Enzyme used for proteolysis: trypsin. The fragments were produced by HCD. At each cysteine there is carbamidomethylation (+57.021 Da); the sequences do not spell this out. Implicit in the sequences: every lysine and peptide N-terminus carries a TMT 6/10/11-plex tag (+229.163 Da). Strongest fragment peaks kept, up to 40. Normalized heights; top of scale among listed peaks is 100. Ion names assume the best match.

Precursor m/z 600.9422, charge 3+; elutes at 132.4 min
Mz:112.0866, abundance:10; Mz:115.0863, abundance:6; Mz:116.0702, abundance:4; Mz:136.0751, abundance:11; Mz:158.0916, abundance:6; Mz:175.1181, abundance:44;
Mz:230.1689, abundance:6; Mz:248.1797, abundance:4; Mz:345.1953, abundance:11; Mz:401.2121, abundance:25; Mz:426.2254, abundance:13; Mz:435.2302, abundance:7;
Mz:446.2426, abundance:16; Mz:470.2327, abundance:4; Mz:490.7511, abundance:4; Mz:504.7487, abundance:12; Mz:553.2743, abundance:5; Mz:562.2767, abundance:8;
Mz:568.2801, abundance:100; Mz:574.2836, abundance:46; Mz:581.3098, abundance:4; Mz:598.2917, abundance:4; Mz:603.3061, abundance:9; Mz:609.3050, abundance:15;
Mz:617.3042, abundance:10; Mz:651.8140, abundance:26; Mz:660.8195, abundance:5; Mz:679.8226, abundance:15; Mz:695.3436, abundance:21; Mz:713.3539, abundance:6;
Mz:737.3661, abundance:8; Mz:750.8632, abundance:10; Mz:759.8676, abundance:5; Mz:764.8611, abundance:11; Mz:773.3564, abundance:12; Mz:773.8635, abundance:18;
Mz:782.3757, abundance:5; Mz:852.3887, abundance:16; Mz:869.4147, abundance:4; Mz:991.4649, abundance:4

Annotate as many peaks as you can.
* 568.2801 = prec-H3PO4 3+
* 175.1181 = y1
* 651.8140 = b9-H3PO4 2+
* 401.2121 = y3
* 695.3436 = y6-H3PO4
* 852.3887 = b5
* 446.2426 = b2
* 679.8226 = y11-H3PO4 2+
* 609.3050 = b3
* 426.2254 = y7-H3PO4 2+
* 504.7487 = b6 2+
* 136.0751 = Y immonium
* 764.8611 = b11-H3PO4 2+
* 345.1953 = b1
* 617.3042 = b8 2+
* 112.0866 = R-NH3 immonium
* 737.3661 = b4
* 158.0916 = y1-NH3
* 230.1689 = intact tag
* 553.2743 = b7 2+
* 991.4649 = b6-NH3
* 470.2327 = y4-H3PO4
* 581.3098 = a3
* 598.2917 = y5-H3PO4

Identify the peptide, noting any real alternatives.
1) DTYQDRPQS[Phospho]PER (high)

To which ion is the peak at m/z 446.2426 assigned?
m/z 446.2426 is b2: the first 2 residues (DT), charge 1+.

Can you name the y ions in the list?
y1 and y3.